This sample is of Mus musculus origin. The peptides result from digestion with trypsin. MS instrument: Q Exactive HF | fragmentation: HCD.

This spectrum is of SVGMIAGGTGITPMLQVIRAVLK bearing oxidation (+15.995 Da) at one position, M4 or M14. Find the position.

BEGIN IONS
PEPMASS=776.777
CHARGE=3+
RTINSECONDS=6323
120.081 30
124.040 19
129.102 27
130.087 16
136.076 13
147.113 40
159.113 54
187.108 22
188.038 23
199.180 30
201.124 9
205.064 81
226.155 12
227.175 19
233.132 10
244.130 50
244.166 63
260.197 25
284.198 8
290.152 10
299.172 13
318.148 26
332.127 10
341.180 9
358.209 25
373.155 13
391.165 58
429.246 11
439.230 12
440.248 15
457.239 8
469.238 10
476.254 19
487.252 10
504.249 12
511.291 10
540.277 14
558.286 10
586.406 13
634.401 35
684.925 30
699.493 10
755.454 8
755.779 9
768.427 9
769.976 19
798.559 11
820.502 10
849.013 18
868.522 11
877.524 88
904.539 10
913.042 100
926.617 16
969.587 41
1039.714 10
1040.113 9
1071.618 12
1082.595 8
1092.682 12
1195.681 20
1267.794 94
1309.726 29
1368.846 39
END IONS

The modified residue is M4: SVGM[Oxidation]IAGGTGITPMLQVIRAVLK. The fragment evidence, y17++ at 877.524, y18++ at 913.042 and y11 at 1267.794, agrees with M4 but not with M14.

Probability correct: 99%
Peak annotations: 913.042 -> y18++; 1267.794 -> y11; 877.524 -> y17++; 205.064 -> int. GM[Oxidation]; 391.165 -> b4; 159.113 -> a2; 244.130 -> b3; 969.587 -> y19++; 147.113 -> y1; 1368.846 -> y12; 634.401 -> y11++; 684.925 -> y12++; 129.102 -> y1-H2O; 318.148 -> int. GM[Oxidation]I; 260.197 -> y2; 187.108 -> b2; 476.254 -> a5; 769.976 -> y14++; 849.013 -> y16++; 130.087 -> y1-NH3; 926.617 -> y8; 440.248 -> b5-CH4SO; 299.172 -> int. IAGG; 373.155 -> b4-H2O; 586.406 -> y5; 1071.618 -> y21++; 504.249 -> b5; 868.522 -> y17-H2O++; 798.559 -> y7; 511.291 -> b6-CH4SO; 820.502 -> y15++; 699.493 -> y6; 284.198 -> int. AVL; 1082.595 -> b22-H2O++